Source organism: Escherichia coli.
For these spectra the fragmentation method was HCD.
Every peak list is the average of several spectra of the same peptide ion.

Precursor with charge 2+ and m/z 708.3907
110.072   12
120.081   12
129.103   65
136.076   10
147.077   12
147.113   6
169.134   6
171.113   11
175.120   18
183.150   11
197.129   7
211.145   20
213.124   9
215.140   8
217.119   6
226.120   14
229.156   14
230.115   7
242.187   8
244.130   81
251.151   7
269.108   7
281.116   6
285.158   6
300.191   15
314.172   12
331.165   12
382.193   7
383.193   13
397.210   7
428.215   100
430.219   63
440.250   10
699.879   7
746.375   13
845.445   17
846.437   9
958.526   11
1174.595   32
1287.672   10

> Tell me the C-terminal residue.
Arginine, symbol R.

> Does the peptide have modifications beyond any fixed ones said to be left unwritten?
No reportable modification.

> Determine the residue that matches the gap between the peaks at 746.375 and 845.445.
The residue matching the gap of 99.070 is valine (V), residue mass 99.068.

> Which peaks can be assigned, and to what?
y1 (175.120); y6 (746.375); y7 (845.445); y8 (958.526); y10 (1174.595); y11 (1287.672); b2 (242.187); b4-H2O (440.250); prec-NH3 2+ (699.879); y7 isotope (846.437)

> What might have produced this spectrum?
KLSEIVAEELER
Confidence in the match: 99%
Other candidates: nothing close

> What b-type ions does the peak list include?
b2.

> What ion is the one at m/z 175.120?
You are looking at y1 at m/z 175.120, which corresponds to the last residue (R), charge 1+.

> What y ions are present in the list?
y1, y6, y7, y8, y10 and y11.